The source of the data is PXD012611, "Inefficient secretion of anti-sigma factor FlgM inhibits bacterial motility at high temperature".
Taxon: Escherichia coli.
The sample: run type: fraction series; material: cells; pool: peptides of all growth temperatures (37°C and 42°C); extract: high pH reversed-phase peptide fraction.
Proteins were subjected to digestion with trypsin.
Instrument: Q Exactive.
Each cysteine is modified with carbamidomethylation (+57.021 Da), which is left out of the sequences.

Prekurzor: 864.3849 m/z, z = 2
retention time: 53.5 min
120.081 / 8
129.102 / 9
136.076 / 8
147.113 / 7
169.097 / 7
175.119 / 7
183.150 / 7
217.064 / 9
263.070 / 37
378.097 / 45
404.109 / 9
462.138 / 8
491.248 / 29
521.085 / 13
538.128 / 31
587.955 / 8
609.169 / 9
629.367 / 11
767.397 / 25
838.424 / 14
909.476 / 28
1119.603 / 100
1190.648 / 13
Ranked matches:
  M[Oxidation]DDCAPIAAYISQEK, 0.99
Mods: oxidation on M1
Formula: C72H114N18O27S2
Calculated mass: 1726.7542 Da
Precursor error: +0.6 ppm
Matched intensity: 85%
Bond coverage: 9 of 14
Source protein: Protein GlcG (glcG, P0AEQ1)
Fragment assignments: 129.102: y1-H2O, 136.076: immonium Y, 147.113: y1, 169.097: int AP, 263.070: b2, 378.097: b3, 491.248: y4, 538.128: b4, 609.169: b5, 629.367: int PIAAYI, 767.397: y6, 838.424: y7, 909.476: y8, 1119.603: y10, 1190.648: y11